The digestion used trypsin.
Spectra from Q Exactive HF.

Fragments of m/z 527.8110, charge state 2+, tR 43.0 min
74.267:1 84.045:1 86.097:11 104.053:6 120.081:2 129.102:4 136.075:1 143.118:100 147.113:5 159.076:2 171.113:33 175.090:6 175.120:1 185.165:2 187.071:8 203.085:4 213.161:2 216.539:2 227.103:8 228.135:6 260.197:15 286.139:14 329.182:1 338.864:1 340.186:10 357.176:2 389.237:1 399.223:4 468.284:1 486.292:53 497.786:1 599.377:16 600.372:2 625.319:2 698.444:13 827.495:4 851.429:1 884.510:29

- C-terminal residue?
  Lysine [K].

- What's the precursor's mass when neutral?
  1053.607 Da, found by subtracting 1.00728 from the m/z and multiplying the difference by 2.

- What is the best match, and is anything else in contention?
  AVGEVLPELK - 99%

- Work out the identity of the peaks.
  - immonium E-H2O, 84.045
- immonium L/I, 86.097
- y_1-H2O, 129.102
- a_2, 143.118
- y_1, 147.113
- GE-CO internal, 159.076
- b_2, 171.113
- VL-CO internal, 185.165
- GE internal, 187.071
- VL internal, 213.161
- PE internal, 227.103
- b_3, 228.135
- y_2, 260.197
- VGE internal, 286.139
- a_4, 329.182
- LPE internal, 340.186
- b_4, 357.176
- y_3, 389.237
- GEVL internal, 399.223
- y_4-H2O, 468.284
- y_4, 486.292
- y_5, 599.377
- y_6, 698.444
- y_7, 827.495
- y_8, 884.510

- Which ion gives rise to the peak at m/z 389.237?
  Ion: y_3. m/z: 389.237. Corresponds to the last 3 residues (ELK), charge 1+.